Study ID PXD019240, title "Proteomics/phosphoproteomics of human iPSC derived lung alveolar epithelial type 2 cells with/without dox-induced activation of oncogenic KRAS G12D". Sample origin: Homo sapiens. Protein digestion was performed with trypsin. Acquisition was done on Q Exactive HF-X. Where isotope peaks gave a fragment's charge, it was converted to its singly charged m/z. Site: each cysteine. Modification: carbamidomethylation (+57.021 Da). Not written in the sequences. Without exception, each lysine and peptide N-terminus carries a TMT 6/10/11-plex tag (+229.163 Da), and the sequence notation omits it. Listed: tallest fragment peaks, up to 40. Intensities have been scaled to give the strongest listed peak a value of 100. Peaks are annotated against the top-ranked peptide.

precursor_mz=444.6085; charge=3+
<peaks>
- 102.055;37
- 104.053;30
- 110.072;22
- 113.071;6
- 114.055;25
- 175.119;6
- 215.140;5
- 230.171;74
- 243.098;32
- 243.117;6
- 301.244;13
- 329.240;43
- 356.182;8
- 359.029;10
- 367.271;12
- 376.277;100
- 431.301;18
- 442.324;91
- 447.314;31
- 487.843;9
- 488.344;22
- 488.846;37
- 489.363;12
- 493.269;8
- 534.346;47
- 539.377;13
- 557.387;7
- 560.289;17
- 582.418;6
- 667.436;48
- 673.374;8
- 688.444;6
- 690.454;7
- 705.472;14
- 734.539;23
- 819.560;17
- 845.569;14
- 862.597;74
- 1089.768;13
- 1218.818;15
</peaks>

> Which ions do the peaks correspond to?
ion	m/z
y1 +K	376.277
y2 +A	447.314
y3 +S	534.346
b1 +V	329.240
b2 +L	442.324
b3 +P	539.377
b5 +AG	667.436
a1	301.244
Imm-M	104.053
cleaved tag	230.171

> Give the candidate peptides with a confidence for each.
VLPAGMSAK, probability 99%